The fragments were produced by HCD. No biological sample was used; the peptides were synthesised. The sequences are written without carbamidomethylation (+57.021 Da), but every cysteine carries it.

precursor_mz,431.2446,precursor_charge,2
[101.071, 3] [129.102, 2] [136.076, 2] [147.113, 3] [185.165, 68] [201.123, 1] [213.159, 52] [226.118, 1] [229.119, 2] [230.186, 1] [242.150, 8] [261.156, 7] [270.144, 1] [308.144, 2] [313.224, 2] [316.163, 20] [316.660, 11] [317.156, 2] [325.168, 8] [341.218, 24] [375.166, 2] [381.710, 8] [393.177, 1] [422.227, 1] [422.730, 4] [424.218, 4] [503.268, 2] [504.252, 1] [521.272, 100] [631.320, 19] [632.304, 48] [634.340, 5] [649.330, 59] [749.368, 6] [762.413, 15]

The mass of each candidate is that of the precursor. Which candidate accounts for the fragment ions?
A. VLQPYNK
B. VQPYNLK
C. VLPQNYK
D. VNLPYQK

Answer: A

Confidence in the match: almost certain
Fragment assignments:
101.071: immonium Q
129.102: y1-H2O
136.076: immonium Y
147.113: y1
185.165: a2
213.159: b2
226.118: internal-QP
242.150: internal-LQ
261.156: y2
313.224: a3
325.168: y5^2+
341.218: b3
375.166: internal-PYN
381.710: y6^2+
422.730: precursor-NH3^2+
424.218: y3
521.272: y4
632.304: y5-NH3
649.330: y5
762.413: y6